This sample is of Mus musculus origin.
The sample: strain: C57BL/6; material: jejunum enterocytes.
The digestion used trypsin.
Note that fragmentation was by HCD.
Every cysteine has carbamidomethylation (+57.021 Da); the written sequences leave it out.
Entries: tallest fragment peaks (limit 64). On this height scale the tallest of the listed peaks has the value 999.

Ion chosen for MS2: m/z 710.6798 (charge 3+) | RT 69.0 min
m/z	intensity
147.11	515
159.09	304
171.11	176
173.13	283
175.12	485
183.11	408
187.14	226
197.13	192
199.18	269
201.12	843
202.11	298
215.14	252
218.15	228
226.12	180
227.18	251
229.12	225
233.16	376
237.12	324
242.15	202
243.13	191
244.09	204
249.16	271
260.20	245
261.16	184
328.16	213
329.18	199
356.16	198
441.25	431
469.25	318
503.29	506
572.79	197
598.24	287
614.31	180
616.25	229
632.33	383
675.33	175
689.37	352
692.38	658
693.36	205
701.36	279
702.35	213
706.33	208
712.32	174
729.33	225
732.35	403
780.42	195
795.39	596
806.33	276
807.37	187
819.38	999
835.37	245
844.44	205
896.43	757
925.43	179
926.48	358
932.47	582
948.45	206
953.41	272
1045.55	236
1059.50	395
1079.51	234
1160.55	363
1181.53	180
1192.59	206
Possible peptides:
1. EVSGNELIQTYTYEGVEAK [confident]
Modifications: none; Chemical formula: C93H144N22O35; Error: +0.5 ppm; Matched intensity: 33%; Backbone bonds with an ion: 11 of 18; Organism: Mus musculus; Order not shown by the fragments: E1-V2, S3-E6, I8-Q9, G15-E17
Assignments: 147.11 y1; 201.12 a2; 218.15 y2; 229.12 b2; 243.13 y5-H2O++; 329.18 y3-H2O; 503.29 y5; 598.24 b6-H2O; 614.31 y6-H2O; 616.25 b6; 632.33 y6; 701.36 y12++; 712.32 b7-NH3; 729.33 b7; 795.39 y7; 896.43 y8; 1059.50 y9; 1160.55 y10